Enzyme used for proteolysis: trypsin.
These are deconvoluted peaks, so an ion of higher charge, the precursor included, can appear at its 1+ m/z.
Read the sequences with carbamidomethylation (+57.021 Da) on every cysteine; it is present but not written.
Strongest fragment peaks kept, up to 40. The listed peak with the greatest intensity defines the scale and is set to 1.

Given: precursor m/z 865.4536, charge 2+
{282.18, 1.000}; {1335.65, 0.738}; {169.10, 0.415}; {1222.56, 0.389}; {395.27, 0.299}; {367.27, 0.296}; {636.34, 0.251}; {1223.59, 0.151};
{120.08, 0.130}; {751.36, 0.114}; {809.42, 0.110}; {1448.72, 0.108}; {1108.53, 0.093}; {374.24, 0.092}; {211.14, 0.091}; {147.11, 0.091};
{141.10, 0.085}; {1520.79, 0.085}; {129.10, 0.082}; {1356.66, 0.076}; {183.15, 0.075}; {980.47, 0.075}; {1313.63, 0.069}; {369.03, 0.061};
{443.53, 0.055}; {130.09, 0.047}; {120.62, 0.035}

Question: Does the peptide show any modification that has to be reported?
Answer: No modifications to list.

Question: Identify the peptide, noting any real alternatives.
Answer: IPAILNEDLDFDNLK [0.99]

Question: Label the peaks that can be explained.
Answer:
| m/z | ion |
|---|---|
| 120.08 | immonium F |
| 129.10 | y1-H2O |
| 130.09 | y1-NH3 |
| 141.10 | internal PA-CO |
| 147.11 | y1 |
| 169.10 | internal PA |
| 183.15 | a2 |
| 211.14 | b2 |
| 282.18 | b3 |
| 367.27 | a4 |
| 374.24 | y3 |
| 395.27 | b4 |
| 636.34 | y5 |
| 751.36 | y6 |
| 1108.53 | y9 |
| 1222.56 | y10 |
| 1335.65 | y11 |
| 1356.66 | b12 |
| 1448.72 | y12 |

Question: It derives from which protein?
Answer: Zinc finger CCHC domain-containing protein 7 (LOC113501722, A0A7E5WDI5, Trichoplusia ni), residues 444 to 458.

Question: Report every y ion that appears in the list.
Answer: y1, y3, y5, y6, y9, y10, y11 and y12.